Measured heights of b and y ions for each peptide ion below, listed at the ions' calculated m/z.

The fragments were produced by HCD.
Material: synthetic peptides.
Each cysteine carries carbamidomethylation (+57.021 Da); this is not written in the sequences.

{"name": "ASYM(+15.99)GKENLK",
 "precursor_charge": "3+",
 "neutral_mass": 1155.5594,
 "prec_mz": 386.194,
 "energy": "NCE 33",
 "x": [147.113, 159.076, 260.197, 316.192, 344.703, 374.240, 418.221, 499.752, 503.282, 543.268, 631.377, 688.399, 835.434],
 "intensity": [49, 20, 13, 3, 9, 24, 45, 28, 31, 16, 13, 100, 36],
 "ion": ["y1", "b2", "y2", "y5^2", "y6^2", "y3", "y7^2", "y8^2", "y4", "y9^2", "y5", "y6", "y7"]}

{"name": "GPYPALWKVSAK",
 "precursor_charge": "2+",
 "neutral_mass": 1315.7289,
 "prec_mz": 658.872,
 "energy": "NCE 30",
 "x": [147.113, 155.081, 218.150, 305.182, 318.145, 404.250, 415.198, 416.258, 451.777, 486.235, 500.303, 532.345, 581.835, 599.319, 630.361, 718.425, 785.398, 831.509, 902.546, 999.599, 1012.561, 1099.594, 1162.662],
 "intensity": [15, 86, 5, 11, 28, 10, 2, 1, 3, 3, 65, 13, 9, 5, 3, 19, 3, 16, 15, 100, 3, 3, 12],
 "ion": ["y1", "b2", "y2", "y3", "b3", "y4", "b4", "y7^2", "y8^2", "b5", "y9^2", "y5", "y10^2", "b6", "y11^2", "y6", "b7", "y7", "y8", "y9", "b9", "b10", "y10"]}

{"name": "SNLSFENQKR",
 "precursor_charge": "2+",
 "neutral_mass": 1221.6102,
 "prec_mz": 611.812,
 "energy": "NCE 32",
 "x": [175.119, 202.082, 303.214, 315.166, 402.198, 411.217, 431.272, 454.733, 511.275, 545.315, 568.296, 674.358, 821.426, 908.458, 1021.543],
 "intensity": [15, 100, 5, 19, 6, 10, 5, 21, 27, 21, 7, 31, 48, 90, 21],
 "ion": ["y1", "b2", "y2", "b3", "b4", "y6^2", "y3", "y7^2", "y8^2", "y4", "y9^2", "y5", "y6", "y7", "y8"]}

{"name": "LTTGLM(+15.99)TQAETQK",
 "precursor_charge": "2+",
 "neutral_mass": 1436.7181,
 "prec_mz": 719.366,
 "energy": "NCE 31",
 "x": [147.113, 215.139, 373.208, 376.219, 505.262, 576.299, 612.300, 662.824, 704.357, 805.405, 952.440, 1065.525, 1122.546, 1223.594],
 "intensity": [42, 21, 13, 40, 19, 60, 40, 15, 33, 98, 100, 20, 69, 49],
 "ion": ["y1", "b2", "b4", "y3", "y4", "y5", "y11^2", "y12^2", "y6", "y7", "y8", "y9", "y10", "y11"]}

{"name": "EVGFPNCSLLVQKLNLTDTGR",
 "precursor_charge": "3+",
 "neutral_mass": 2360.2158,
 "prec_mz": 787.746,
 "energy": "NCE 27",
 "x": [229.118, 286.140, 333.188, 433.208, 448.215, 509.288, 549.263, 573.317, 622.852, 662.347, 679.394, 735.936, 776.390, 779.452, 859.467, 889.474, 916.488, 957.511, 965.015, 1017.569, 1038.549, 1067.060, 1145.627, 1244.696, 1357.780],
 "intensity": [6, 9, 6, 3, 2, 2, 4, 1, 3, 3, 2, 2, 7, 4, 6, 7, 6, 2, 100, 4, 3, 20, 6, 5, 3],
 "ion": ["b2", "b3", "y3", "b4", "y4", "y9^2", "y5", "y10^2", "y11^2", "y6", "y12^2", "y13^2", "y7", "y14^2", "y15^2", "y8", "y16^2", "b17^2", "y17^2", "y9", "y18^2", "y19^2", "y10", "y11", "y12"]}

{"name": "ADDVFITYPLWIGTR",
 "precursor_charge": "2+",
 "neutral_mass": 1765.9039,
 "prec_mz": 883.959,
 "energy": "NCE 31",
 "x": [175.119, 187.071, 276.167, 302.098, 333.188, 401.167, 421.748, 446.272, 548.235, 632.352, 661.319, 745.436, 762.367, 842.488, 1005.552, 1106.599, 1219.683, 1366.752],
 "intensity": [5, 9, 1, 97, 17, 39, 2, 12, 28, 8, 6, 2, 3, 100, 48, 98, 46, 33],
 "ion": ["y1", "b2", "y2", "b3", "y3", "b4", "y7^2", "y4", "b5", "y5", "b6", "y6", "b7", "y7", "y8", "y9", "y10", "y11"]}

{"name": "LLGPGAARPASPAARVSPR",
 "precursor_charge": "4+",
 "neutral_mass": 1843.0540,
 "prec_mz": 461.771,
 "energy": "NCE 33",
 "x": [227.175, 488.611, 520.962, 539.969, 554.815, 577.664],
 "intensity": [3, 6, 10, 100, 5, 25],
 "ion": ["b2", "y15^3", "y16^3", "y17^3", "y11^2", "y18^3"]}

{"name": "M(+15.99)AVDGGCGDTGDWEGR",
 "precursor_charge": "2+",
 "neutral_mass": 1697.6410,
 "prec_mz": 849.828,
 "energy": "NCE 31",
 "x": [175.119, 219.080, 232.140, 318.148, 361.183, 433.175, 490.197, 547.262, 576.722, 633.744, 662.289, 691.257, 707.249, 719.311, 740.792, 776.310, 820.358, 879.297, 935.385, 992.407, 1152.438, 1209.459, 1266.480, 1381.507, 1480.576, 1551.613],
 "intensity": [5, 55, 27, 78, 13, 18, 3, 32, 2, 5, 7, 2, 2, 21, 16, 2, 38, 4, 13, 43, 25, 28, 57, 100, 19, 3],
 "ion": ["y1", "b2", "y2", "b3", "y3", "b4", "b5", "y4", "y10^2", "y12^2", "y5", "y13^2", "b7", "y6", "y14^2", "y15^2", "y7", "b9", "y8", "y9", "y10", "y11", "y12", "y13", "y14", "y15"]}

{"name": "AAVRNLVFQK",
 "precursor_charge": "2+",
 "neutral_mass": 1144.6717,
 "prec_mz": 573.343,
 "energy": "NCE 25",
 "x": [143.081, 147.113, 242.150, 275.171, 313.193, 362.727, 398.251, 422.240, 436.261, 452.772, 500.290, 502.306, 512.294, 521.308, 537.825, 625.378, 724.446, 748.435, 871.515, 904.536, 999.573, 1003.605],
 "intensity": [2, 42, 2, 30, 3, 6, 4, 48, 10, 2, 8, 6, 3, 10, 3, 18, 100, 4, 77, 2, 58, 1],
 "ion": ["b2", "y1", "b3", "y2", "b6^2", "b7^2", "b4", "y3", "b8^2", "y7^2", "b9^2", "y8^2", "b5", "y4", "y9^2", "b6", "b7", "y6", "b8", "y7", "b9", "y8"]}

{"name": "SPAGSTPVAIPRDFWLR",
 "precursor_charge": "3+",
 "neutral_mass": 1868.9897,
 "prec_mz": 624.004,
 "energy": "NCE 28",
 "x": [175.119, 185.092, 256.129, 313.151, 400.183, 495.269, 501.230, 551.811, 587.330, 621.351, 685.391, 735.914, 779.430, 807.941, 843.460, 848.446, 891.986, 892.479],
 "intensity": [5, 26, 15, 7, 2, 2, 2, 1, 3, 5, 49, 21, 25, 89, 100, 2, 3, 3],
 "ion": ["y1", "b2", "b3", "b4", "b5", "y7^2", "b6", "y8^2", "y9^2", "y4", "y11^2", "y12^2", "y13^2", "y14^2", "y15^2", "b16^2", "y16^2", "y6"]}

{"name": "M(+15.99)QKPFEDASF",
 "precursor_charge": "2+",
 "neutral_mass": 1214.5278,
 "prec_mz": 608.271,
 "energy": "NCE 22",
 "x": [166.086, 253.118, 276.101, 324.155, 389.184, 404.196, 439.182, 446.697, 482.216, 525.732, 568.225, 648.317, 777.360, 812.346, 892.387, 940.441, 963.424, 1050.456],
 "intensity": [39, 79, 13, 6, 1, 10, 5, 13, 63, 100, 3, 5, 11, 10, 11, 7, 51, 22],
 "ion": ["y1", "y2", "b2", "y3", "b6^2", "b3", "y4", "b7^2", "b8^2", "b9^2", "y5", "b5", "b6", "y7", "b7", "y8", "b8", "b9"]}

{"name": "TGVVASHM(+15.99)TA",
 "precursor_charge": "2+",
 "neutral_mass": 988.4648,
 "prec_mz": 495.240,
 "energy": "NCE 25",
 "x": [159.076, 191.103, 258.145, 338.138, 357.213, 366.671, 400.192, 416.205, 428.250, 444.716, 450.716, 475.197, 562.229, 633.266, 652.341, 732.334, 799.377, 831.403, 888.424],
 "intensity": [28, 3, 81, 4, 17, 9, 3, 10, 6, 2, 10, 8, 27, 79, 2, 100, 3, 13, 9],
 "ion": ["b2", "y2", "b3", "y3", "b4", "y7^2", "b8^2", "y8^2", "b5", "y9^2", "b9^2", "y4", "y5", "y6", "b7", "y7", "b8", "y8", "y9"]}